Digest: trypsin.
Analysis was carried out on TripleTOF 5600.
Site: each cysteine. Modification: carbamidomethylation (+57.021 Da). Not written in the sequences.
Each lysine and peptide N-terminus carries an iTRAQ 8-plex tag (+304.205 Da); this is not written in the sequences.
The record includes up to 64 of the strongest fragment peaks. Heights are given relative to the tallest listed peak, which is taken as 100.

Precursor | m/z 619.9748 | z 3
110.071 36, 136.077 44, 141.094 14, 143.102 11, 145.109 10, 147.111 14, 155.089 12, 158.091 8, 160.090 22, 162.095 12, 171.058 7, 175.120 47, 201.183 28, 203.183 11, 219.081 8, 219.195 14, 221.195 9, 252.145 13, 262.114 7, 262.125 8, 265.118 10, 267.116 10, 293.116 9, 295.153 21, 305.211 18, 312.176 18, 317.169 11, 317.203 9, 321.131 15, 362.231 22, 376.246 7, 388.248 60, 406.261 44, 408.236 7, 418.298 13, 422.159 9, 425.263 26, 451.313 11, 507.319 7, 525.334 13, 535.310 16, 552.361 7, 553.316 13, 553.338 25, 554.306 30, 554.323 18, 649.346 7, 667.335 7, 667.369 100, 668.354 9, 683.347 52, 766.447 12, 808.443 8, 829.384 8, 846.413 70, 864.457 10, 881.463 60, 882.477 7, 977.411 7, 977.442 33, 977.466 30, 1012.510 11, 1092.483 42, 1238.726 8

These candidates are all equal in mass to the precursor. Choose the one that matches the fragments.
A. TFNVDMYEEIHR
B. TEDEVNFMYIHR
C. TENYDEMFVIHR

Final answer: A, TFNVDMYEEIHR. Ion types: b and y; matched: 14 for A, 5 for B and 6 for C.

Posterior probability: 99%
Labelled peaks: b3 at 667.369; y6 at 846.413; b5 at 881.463; y5 at 683.347; y1 at 175.120; b1 at 406.261; Imm-Y at 136.077; y8 at 1092.483; Imm-H at 110.071; y7 at 977.442; y4 at 554.306; y3 at 425.263; b2 at 553.338; y2-17 at 295.153; y2 at 312.176; whole tag at 305.211; b2-18 at 535.310; a2 at 525.334; b4 at 766.447; b6 at 1012.510; b5-17 at 864.457; YE-28 internal at 265.118; YE internal at 293.116; YEE internal at 422.159; y6-17 at 829.384; y1-17 at 158.091; y3-17 at 408.236